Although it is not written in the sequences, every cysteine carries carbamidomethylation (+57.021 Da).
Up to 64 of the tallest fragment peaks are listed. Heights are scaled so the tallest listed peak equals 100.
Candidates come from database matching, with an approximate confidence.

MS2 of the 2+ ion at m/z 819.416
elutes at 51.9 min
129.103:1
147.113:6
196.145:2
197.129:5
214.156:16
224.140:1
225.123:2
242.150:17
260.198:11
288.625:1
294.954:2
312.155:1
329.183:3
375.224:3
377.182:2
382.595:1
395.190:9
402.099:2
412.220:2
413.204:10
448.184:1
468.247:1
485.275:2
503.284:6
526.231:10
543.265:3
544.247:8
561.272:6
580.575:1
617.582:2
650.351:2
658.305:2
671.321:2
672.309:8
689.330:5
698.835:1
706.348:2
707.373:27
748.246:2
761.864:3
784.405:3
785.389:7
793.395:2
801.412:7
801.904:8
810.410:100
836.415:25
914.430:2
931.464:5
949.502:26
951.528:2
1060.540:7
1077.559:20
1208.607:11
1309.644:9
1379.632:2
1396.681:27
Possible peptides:
1. QLSTMQLEGFQDLK (99%)
Molecular formula: C71H116N18O24S
Monoisotopic mass: 1636.8131 Da
Protein match: Volume-regulated anion channel subunit LRRC8B (LRRC8B, Q6P9F7)
Order taken from the database: Q1-L2
Peaks accounted for: 129.103: y1-18, 147.113: y1, 214.156: a2, 224.140: b2-18, 225.123: b2-17, 242.150: b2, 260.198: y2, 312.155: b3-17, 329.183: b3, 375.224: y3, 412.220: b4-18, 413.204: b4-17, 448.184: internal STMQ, 485.275: y4-18, 503.284: y4, 543.265: b5-18, 544.247: b5-17, 561.272: b5, 650.351: y5, 671.321: b6-18, 672.309: b6-17, 689.330: b6, 698.835: y12^2, 707.373: y6, 784.405: b7-18, 785.389: b7-17, 810.410: precursor-18^2, 836.415: y7, 914.430: b8-17, 931.464: b8, 949.502: y8, 1060.540: y9-17, 1077.559: y9, 1208.607: y10, 1309.644: y11, 1396.681: y12

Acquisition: Derived from Homo sapiens. For these spectra the fragmentation method was HCD.